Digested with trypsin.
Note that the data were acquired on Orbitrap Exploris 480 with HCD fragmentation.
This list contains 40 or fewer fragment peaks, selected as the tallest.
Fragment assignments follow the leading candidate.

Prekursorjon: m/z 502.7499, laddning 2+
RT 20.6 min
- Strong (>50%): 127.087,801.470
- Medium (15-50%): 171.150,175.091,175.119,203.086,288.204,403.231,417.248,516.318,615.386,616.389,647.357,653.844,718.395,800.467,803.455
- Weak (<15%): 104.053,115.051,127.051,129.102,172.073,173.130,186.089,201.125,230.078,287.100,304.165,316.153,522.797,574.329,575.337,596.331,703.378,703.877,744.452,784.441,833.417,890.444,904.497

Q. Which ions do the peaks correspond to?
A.
104.053,imm. M
115.051,b_2
172.073,b_3
175.119,y_1
230.078,GGD internal
287.100,b_4
288.204,y_2
417.248,y_3
516.318,y_4
647.357,y_5
718.395,y_6
833.417,y_7
890.444,y_8

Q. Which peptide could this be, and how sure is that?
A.
* GGGDAMVELR: confident

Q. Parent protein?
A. Uncharacterized protein (C3Y92_14985, A0A4P6HQL6, Solidesulfovibrio carbinolicus), residues 64 to 73.